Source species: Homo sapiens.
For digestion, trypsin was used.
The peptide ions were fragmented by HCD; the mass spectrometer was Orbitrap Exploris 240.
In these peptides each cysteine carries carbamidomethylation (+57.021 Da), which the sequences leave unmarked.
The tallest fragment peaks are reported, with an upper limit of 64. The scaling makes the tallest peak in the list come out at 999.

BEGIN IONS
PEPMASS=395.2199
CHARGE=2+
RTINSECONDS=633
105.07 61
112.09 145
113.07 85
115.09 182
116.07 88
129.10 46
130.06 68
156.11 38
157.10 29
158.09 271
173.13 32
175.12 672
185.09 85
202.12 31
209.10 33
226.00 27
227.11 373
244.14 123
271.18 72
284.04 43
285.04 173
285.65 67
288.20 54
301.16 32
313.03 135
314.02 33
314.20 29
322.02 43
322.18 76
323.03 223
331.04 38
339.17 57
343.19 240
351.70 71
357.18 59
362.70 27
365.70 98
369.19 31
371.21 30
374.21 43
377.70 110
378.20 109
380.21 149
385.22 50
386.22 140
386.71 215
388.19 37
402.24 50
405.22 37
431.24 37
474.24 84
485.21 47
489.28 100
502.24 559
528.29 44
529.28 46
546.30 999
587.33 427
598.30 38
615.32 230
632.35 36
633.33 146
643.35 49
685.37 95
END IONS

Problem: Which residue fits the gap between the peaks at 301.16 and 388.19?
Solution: Gap: 87.03 | Match: serine (S) | Residue mass: 87.03

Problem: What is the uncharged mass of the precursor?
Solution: The neutral mass is 788.425 Da, from (m/z − 1.00728) × 2.

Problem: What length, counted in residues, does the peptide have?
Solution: The peptide is 7 residues long.

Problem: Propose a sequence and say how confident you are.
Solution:
1. SRGSNLR (prob. 99%)

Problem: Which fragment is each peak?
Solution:
546.30,y5
175.12,y1
502.24,b5
587.33,a6
227.11,b2-NH3
158.09,y1-NH3
343.19,y6-NH3^2
615.32,b6
386.71,precursor-NH3^2
112.09,Imm-R-NH3
386.22,precursor-H2O^2
244.14,b2
489.28,y4
685.37,y6-NH3
474.24,a5
271.18,y2-NH3
351.70,y6^2
288.20,y2
385.22,y3-NH3
402.24,y3
485.21,b5-NH3
529.28,y5-NH3
528.29,y5-H2O
598.30,b6-NH3
388.19,b4
301.16,b3

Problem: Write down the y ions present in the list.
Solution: y1, y2, y3, y4, y5 and y6.

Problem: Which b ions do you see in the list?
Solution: b2, b3, b4, b5 and b6.

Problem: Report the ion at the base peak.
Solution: At m/z 546.30 the ion is y5, which denotes the last 5 residues (GSNLR), charge 1+.

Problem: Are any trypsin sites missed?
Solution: 1, namely after R2.